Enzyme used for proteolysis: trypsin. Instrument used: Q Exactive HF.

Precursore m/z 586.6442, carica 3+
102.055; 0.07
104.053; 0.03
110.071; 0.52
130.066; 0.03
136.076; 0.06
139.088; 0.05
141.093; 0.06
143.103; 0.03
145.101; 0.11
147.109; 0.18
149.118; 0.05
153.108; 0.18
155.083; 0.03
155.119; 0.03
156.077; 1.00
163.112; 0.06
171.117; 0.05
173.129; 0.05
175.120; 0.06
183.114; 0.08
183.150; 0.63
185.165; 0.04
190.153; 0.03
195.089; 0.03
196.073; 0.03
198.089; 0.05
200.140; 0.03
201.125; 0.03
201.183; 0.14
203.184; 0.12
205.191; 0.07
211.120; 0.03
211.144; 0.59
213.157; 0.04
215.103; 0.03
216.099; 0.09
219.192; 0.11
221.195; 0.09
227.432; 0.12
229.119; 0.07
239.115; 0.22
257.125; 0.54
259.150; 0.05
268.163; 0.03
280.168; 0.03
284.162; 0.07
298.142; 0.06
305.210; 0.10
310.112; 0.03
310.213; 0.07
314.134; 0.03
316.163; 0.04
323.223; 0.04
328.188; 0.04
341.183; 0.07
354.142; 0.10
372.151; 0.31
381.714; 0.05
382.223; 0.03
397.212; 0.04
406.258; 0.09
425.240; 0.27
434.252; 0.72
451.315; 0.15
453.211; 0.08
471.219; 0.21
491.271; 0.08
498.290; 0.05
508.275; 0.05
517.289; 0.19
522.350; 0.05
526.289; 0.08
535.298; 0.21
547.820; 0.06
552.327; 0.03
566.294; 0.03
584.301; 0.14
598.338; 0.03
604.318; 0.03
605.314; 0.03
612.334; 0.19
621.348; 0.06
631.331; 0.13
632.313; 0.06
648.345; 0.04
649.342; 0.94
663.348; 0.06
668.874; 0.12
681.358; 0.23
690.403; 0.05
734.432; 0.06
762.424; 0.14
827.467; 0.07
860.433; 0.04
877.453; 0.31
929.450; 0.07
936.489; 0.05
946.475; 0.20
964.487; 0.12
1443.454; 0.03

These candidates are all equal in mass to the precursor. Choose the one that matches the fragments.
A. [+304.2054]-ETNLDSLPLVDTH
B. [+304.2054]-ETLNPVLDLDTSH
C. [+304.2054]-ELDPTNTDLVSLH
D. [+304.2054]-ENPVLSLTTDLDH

Candidate A.

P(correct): 99%
Ion assignments: 156.08 = y1+ | 257.13 = y2+ | 372.15 = y3+ | 471.22 = y4+ | 584.30 = y5+ | 681.36 = y6+ | 341.18 = y6++ | 434.25 = b1+ | 535.30 = b2+ | 649.34 = b3+ | 762.42 = b4+ | 877.45 = b5+ | 964.49 = b6+ | 239.12 = y2-H2O+ | 354.14 = y3-H2O+ | 453.21 = y4-H2O+ | 566.29 = y5-H2O+ | 663.35 = y6-H2O+ | 517.29 = b2-H2O+ | 631.33 = b3-H2O+ | 632.31 = b3-NH3+ | 860.43 = b5-NH3+ | 946.48 = b6-H2O+ | 406.26 = a1+ | 621.35 = a3+ | 734.43 = a4+ | 936.49 = a6+ | 173.13 = internal SL-CO | 183.11 = internal SL-H2O | 183.15 = internal LP-CO | 201.13 = internal SL | 211.14 = internal LP | 215.10 = internal VD | 216.10 = internal TN | 229.12 = internal LD | 310.21 = internal PLV | 328.19 = internal LVD | 425.24 = internal PLVD | 526.29 = internal PLVDT | 102.06 = E immonium | 110.07 = H immonium | 305.21 = intact tag